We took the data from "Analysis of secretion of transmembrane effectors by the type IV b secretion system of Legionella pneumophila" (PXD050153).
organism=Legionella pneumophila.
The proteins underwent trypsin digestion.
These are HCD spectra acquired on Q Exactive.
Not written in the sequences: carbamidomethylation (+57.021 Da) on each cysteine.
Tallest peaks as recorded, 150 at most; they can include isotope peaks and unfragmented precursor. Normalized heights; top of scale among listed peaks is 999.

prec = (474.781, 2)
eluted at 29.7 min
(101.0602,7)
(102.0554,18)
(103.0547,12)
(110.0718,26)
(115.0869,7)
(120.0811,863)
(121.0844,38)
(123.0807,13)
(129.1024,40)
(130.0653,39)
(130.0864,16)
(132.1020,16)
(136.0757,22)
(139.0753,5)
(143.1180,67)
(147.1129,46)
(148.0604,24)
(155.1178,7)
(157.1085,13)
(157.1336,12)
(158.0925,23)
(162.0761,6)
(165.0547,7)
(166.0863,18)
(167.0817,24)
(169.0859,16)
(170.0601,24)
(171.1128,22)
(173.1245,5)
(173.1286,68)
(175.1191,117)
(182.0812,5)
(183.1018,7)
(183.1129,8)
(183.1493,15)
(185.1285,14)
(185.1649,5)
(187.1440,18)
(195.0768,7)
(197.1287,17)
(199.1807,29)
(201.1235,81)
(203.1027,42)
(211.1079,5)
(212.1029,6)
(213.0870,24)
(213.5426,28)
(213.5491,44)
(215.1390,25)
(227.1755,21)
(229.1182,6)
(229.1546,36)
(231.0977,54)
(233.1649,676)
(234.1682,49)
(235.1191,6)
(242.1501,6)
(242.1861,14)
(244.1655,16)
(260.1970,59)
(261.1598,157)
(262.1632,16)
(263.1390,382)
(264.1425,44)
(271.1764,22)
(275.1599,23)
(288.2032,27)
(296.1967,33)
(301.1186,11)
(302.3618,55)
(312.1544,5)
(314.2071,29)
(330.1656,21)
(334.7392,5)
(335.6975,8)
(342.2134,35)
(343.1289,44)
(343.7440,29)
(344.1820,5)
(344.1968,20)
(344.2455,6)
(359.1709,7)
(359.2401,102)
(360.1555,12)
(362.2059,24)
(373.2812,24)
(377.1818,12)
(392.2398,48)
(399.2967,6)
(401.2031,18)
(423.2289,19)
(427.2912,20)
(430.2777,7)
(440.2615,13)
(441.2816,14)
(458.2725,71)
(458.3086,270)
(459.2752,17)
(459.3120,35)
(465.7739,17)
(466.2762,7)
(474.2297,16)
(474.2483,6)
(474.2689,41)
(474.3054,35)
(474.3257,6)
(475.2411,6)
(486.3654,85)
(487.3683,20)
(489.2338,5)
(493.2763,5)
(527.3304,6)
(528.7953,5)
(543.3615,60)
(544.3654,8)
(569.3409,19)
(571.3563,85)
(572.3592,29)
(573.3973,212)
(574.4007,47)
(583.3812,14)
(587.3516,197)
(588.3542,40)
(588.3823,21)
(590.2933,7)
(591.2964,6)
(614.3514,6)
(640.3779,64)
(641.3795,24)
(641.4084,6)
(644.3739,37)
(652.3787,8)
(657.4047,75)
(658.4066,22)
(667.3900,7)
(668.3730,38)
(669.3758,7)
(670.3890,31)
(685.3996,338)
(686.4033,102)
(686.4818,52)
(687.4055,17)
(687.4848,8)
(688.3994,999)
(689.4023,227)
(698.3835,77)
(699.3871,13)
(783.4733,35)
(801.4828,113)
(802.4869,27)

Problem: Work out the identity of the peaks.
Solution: y_1 +R (175.1191); y_2 +L (288.2032); y_3 +A (359.2401); y_4 +V (458.3086); y_5 +E (587.3516); y_6 +T (688.3994); y_7 +L (801.4828); b_2 +FL (261.1598); b_3 +T (362.2059); y_1-H2O (157.1085); y_1-NH3 (158.0925); y_2-NH3 (271.1764); y_3-NH3 (342.2134); y_4-NH3 (441.2816); y_5-H2O (569.3409); y_6-H2O (670.3890); y_6-H2O 2+ (335.6975); y_7-H2O (783.4733); y_7-H2O 2+ (392.2398); b_3-H2O (344.1968); a_2 (233.1649); precursor-H2O 2+ (465.7739); internal-VA-CO (143.1180); internal-AL-CO (157.1336); internal-VA (171.1128); internal-AL (185.1285); internal-LT-CO (187.1440); internal-LT-H2O (197.1287); internal-EV-CO (201.1235); internal-TE-CO (203.1027); internal-EV-H2O (211.1079); internal-TE-H2O (213.0870); internal-LT (215.1390); internal-EV (229.1182); internal-TE (231.0977); internal-TEV-H2O (312.1544); internal-TEV (330.1656); internal-LTE (344.1820); internal-TEVA (401.2031); imm E (102.0554); imm F (120.0811); imm F 13C (121.0844); a_2 13C (234.1682); b_2 13C (262.1632); y_4 13C (459.3120); precursor-H2O 2+ 13C (466.2762); y_5 13C (588.3542); y_6 13C (689.4023); y_7 13C (802.4869)

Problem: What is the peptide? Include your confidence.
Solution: FLTEVALR
Estimated confidence: 0.99

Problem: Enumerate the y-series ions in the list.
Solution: y1, y2, y3, y4, y5, y6 and y7.

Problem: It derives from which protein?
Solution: DUF3141 domain-containing protein (JBJ86_15055, A0AAN5T208), residues 195 to 202; the same sequence is also encoded elsewhere (other genes: 4).